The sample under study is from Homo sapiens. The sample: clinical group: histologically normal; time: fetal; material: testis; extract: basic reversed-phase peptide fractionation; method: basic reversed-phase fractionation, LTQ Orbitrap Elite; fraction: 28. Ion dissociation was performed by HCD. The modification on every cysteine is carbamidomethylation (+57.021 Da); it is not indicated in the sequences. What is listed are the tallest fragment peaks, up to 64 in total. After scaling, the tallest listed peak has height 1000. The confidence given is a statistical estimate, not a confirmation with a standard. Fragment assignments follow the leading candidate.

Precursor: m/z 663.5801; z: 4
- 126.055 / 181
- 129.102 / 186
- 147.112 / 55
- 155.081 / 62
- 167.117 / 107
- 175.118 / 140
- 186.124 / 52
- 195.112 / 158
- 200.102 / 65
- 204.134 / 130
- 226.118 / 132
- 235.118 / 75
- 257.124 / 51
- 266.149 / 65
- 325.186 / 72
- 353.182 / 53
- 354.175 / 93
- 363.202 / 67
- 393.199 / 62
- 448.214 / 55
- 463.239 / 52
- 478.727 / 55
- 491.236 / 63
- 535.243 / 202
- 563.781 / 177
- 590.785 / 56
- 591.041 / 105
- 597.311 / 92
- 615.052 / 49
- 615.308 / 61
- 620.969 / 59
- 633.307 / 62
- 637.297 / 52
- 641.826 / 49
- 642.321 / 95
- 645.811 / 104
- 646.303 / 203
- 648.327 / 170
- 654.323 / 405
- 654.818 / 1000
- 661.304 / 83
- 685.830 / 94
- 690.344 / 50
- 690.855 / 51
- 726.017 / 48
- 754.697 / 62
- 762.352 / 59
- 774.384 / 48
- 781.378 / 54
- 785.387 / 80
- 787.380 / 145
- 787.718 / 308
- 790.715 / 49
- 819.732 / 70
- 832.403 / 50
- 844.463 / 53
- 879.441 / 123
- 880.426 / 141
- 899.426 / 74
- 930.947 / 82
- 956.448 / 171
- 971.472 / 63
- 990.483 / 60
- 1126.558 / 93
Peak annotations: y1 +K = 147.112, y2 +G = 204.134, y6 = 654.323, y8 +PQ = 879.441, y11++ +QQ(deam)H = 637.297, y12++ +P = 685.830, y16++ = 930.947, y16+++ = 620.969, y21+++ = 787.380, y21++++ = 590.785, y22+++ +P = 819.732, y22++++ = 615.052, b2 +PP = 195.112, y1-H2O = 129.102, y2-H2O = 186.124, b18-H2O++ = 990.483, a2 = 167.117, int PPA = 266.149, int PQQ = 354.175, int PPPA = 363.202, int HPQQ = 491.236, int PPPAPH = 597.311, y21++++ iso1 = 591.041, y22++++ iso1 = 615.308, y21+++ iso1 = 787.718
Candidate: PPPPPAPHPQQHPQQ(deam)HPQNQAHGK
P(correct): 15%
Other possibilities: PPPPPAPHPQQHPQQHPQ(deam)NQAHGK, 15%; PPPPPAPHPQQHPQ(deam)QHPQNQAHGK, 15%; PPPPPAPHPQQHPQQHPQN(deam)QAHGK, 15%; something unlisted, 40%
Too few site-determining ions to place the modification firmly.